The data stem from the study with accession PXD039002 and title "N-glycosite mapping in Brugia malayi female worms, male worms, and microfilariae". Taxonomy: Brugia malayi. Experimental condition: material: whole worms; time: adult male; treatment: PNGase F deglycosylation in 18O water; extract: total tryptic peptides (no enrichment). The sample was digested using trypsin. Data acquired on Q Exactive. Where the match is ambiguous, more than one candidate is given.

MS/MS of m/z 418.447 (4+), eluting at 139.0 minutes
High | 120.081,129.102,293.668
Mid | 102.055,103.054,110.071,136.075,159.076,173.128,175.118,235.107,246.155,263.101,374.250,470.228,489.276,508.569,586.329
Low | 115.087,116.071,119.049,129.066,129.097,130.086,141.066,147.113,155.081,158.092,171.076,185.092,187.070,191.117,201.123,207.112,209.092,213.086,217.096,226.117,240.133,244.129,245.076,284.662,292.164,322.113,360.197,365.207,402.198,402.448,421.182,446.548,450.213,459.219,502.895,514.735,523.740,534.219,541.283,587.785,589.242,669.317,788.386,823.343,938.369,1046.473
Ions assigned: 102.06 -> imm(E), 120.08 -> imm(F), 136.08 -> imm(Y), 158.09 -> y1-NH3, 159.08 -> int(DA-CO), 175.12 -> y1, 185.09 -> int(DP-CO), 187.07 -> int(DA), 213.09 -> int(DP), 235.11 -> a2, 244.13 -> int(DK), 246.16 -> y2, 263.10 -> b2, 284.66 -> y5-H2O(2+), 292.16 -> int(YK), 293.67 -> y5(2+), 374.25 -> y3, 446.55 -> y11(3+), 450.21 -> y8-H2O(2+), 459.22 -> y8(2+), 470.23 -> y12(3+), 489.28 -> y4, 508.57 -> y13(3+), 514.74 -> y9-H2O(2+), 523.74 -> y9(2+), 534.22 -> b9-H2O(2+), 586.33 -> y5, 587.79 -> y10(2+), 669.32 -> y11(2+), 788.39 -> y7, 1046.47 -> y9
Match: FDAYKEESDPDKAR, firm
Matched intensity: 73%
Bond coverage: 12 of 13
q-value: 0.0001
Protein match: NADH dehydrogenase [ubiquinone] 1 beta subcomplex subunit 9 (Bm2237, A0A0J9Y8R0)
Position in protein: 51-64
Precursor neutral mass: 1669.759 Da
Order taken from the database: S8-D9